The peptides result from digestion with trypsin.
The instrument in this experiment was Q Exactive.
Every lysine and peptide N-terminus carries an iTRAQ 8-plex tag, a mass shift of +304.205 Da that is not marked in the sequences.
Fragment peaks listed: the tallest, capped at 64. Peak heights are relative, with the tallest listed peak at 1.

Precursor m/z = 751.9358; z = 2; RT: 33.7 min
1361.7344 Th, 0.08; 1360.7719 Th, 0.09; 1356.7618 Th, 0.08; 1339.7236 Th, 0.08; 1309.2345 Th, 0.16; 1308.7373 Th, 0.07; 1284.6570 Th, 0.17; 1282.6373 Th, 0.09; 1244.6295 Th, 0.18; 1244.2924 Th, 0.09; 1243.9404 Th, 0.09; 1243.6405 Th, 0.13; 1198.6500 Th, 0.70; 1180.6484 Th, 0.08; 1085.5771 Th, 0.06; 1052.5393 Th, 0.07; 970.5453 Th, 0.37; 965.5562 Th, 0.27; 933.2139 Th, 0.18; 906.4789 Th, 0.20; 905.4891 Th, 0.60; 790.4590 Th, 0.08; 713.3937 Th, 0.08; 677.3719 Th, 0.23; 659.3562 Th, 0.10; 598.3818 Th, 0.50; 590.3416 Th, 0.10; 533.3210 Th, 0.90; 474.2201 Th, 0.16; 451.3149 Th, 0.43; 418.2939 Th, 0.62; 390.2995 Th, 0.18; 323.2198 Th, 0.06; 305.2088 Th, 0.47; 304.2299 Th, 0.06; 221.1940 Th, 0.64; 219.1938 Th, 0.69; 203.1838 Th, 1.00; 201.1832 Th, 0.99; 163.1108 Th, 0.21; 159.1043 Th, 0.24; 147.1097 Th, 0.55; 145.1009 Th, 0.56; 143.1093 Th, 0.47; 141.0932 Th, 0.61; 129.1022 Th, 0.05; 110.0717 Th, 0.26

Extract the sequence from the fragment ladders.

With m/z 751.9358 and charge 2+, the precursor has a neutral mass of 1501.857 Da.

We read the y series from the C-terminus, starting from water plus a proton (19.018):
y1 451.3149: +432.2971 = K(+304.21)
y2 598.3818: +147.0669 = F
y(n) 970.5453: +372.1635 = perhaps W + W
y(n) 1085.5771: +115.0318 = D
Step from the last y ion to MH+: 417.29 = L/I with the terminal +304.21

b series, N-terminal residue first, counted from a proton (1.007):
b1 418.2939: +417.2866 = L/I with the terminal +304.21
b2 533.3210: +115.0271 = D
b3 590.3416: +57.0206 = G
b4 677.3719: +87.0303 = S
b5 790.4590: +113.0871 = L/I
b6 905.4891: +115.0301 = D
b7 1052.5393: +147.0502 = F
Spacing between the final b ion and MH+ minus water: 432.31 = K(+304.21)

Record: peptide IDGSLDFK, matched; mass 1501.860 Da, calculated. These steps cannot tell L from I.

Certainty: 99%
Marked peaks: 451.3149 -> y1, 598.3818 -> y2, 970.5453 -> y6, 1085.5771 -> y7, 418.2939 -> b1, 533.3210 -> b2, 590.3416 -> b3, 677.3719 -> b4, 790.4590 -> b5, 905.4891 -> b6, 1052.5393 -> b7, 659.3562 -> b4-H2O, 390.2995 -> a1, 305.2088 -> cleaved tag